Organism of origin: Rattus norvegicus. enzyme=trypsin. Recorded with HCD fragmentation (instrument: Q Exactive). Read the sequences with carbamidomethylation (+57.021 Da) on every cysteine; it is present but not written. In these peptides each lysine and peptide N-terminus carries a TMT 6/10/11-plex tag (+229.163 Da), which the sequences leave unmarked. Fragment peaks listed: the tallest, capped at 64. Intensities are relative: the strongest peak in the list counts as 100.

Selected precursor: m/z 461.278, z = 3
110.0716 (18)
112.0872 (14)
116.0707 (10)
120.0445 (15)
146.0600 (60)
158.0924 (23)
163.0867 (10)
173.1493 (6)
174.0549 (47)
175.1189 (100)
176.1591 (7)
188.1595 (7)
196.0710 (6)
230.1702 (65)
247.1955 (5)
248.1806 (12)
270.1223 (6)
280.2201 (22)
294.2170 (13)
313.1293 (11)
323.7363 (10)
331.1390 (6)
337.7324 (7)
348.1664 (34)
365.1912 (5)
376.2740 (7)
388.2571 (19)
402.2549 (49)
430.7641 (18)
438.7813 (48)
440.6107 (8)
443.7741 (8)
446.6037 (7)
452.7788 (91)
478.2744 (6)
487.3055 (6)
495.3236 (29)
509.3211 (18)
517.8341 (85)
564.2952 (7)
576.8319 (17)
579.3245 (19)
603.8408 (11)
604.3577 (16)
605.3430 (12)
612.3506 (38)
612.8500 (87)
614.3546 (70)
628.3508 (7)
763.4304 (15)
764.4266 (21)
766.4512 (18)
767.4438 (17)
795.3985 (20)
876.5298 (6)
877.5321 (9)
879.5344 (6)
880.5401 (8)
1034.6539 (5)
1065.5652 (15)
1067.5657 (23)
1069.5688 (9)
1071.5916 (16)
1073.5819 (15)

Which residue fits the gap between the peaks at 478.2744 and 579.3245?
Between the peaks lies a gap of 101.0501, matching threonine (T), for which the residue mass is 101.0477.

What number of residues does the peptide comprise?
7 residues.

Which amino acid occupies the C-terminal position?
Arginine [R].

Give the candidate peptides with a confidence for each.
KSETIW(+3.99)R (prob. 90%)

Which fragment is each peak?
Imm-R-17	112.09
y1-17	158.09
y1	175.12
cleaved tag	230.17
b1^2	294.22
b2^2	337.73
y2-17	348.17
y2	365.19
b3^2	402.25
b4-18^2	443.77
b4^2	452.78
y3	478.27
b5^2	509.32
y4	579.32
b6^2	604.36
y6	795.40

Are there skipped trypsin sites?
1; cleavage was missed after K1.

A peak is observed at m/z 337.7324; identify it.
m/z 337.7324: b2^2, the first 2 residues (KS), charge 2+.